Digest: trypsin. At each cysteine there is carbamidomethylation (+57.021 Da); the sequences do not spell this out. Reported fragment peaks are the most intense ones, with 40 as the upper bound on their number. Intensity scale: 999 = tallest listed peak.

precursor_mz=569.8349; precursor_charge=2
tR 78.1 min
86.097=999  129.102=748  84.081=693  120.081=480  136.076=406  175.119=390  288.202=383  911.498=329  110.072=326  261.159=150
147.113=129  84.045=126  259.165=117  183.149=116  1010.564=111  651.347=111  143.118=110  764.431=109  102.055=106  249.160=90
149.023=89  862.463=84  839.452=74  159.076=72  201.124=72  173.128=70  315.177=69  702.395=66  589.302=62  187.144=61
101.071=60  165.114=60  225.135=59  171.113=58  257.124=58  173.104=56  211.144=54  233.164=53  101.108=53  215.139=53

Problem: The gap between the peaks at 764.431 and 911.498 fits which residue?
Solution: The separation is 147.067, consistent with phenylalanine (F) at residue mass 147.068.

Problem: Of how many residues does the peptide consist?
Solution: Peptide length = 9 residues.

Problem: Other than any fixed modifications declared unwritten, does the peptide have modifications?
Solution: No, none.

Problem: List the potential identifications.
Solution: KVFLTFVER (99%)

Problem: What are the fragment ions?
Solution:
immonium E-H2O 84.045
immonium K-NH3 84.081
immonium L/I 86.097
a1 101.108
immonium E 102.055
immonium F 120.081
y1 175.119
b2-NH3 211.144
y5 651.347
y6 764.431
y7 911.498
y8 1010.564

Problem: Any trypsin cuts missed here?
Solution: 1 skipped, after K1.